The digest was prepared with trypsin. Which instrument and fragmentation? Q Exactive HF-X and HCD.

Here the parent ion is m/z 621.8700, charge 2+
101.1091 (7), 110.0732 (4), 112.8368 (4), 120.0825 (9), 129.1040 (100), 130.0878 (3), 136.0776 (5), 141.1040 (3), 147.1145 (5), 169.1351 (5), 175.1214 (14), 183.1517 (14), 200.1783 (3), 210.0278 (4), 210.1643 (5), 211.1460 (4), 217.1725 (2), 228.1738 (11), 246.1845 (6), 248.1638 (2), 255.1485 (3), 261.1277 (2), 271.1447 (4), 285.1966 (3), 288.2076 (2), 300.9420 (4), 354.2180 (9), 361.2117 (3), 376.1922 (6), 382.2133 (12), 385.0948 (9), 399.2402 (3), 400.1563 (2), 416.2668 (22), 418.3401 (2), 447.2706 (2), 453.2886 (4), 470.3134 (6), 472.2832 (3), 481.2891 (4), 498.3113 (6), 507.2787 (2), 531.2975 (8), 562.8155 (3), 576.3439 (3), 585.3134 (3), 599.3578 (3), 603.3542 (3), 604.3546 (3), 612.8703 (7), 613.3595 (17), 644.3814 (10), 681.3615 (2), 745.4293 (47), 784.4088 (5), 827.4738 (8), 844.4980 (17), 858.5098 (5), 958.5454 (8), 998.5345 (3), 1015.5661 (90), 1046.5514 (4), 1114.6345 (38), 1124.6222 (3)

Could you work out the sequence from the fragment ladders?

Given a precursor m/z of 621.8700 and a charge of 2+, the neutral mass equals 1241.725 Da.

y series, read from the C-terminus, beginning at water plus a proton (19.018):
y1 175.1214: +156.1036 = R
y2 288.2076: +113.0862 = L/I
y3 416.2668: +128.0592 = Q
y4 531.2975: +115.0307 = D
y5 644.3814: +113.0839 = L/I
y6 745.4293: +101.0479 = T
y7 844.4980: +99.0687 = V
y8 958.5454: +114.0474 = N
y9 1015.5661: +57.0207 = G
y10 1114.6345: +99.0684 = V
The whole peptide (MH+) lies 128.10 above the last y ion, matching K

We read the b series from the N-terminus, starting from a proton (1.007):
b2 228.1738: +227.1665 = a gap (could be K + V, in either order)
b3 285.1966: +57.0228 = G
b4 399.2402: +114.0436 = N
b5 498.3113: +99.0711 = V
b6 599.3578: +101.0465 = T
b8 827.4738: +228.1160 = a gap (could be D + L/I, or E + V, in either order)
Gap between the last b ion and the whole peptide (MH+, less water): 397.25 = a stretch that the mass alone does not identify

matched_peptide = KVGNVTLDQIR; calculated_mass = 1241.709 Da. The mass differences alone cannot distinguish L from I.

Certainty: 99%
Assignments:
m/z 101.11: a1
m/z 175.12: y1
m/z 200.18: a2
m/z 210.16: b2-H2O
m/z 211.15: b2-NH3
m/z 228.17: b2
m/z 271.14: int(VGN)
m/z 285.20: b3
m/z 288.21: y2
m/z 382.21: b4-NH3
m/z 399.24: b4
m/z 416.27: y3
m/z 470.31: a5
m/z 498.31: b5
m/z 531.30: y4
m/z 599.36: b6
m/z 612.87: p-H2O²⁺
m/z 613.36: p-NH3²⁺
m/z 644.38: y5
m/z 745.43: y6
m/z 827.47: b8
m/z 844.50: y7
m/z 958.55: y8
m/z 998.53: y9-NH3
m/z 1015.57: y9
m/z 1114.63: y10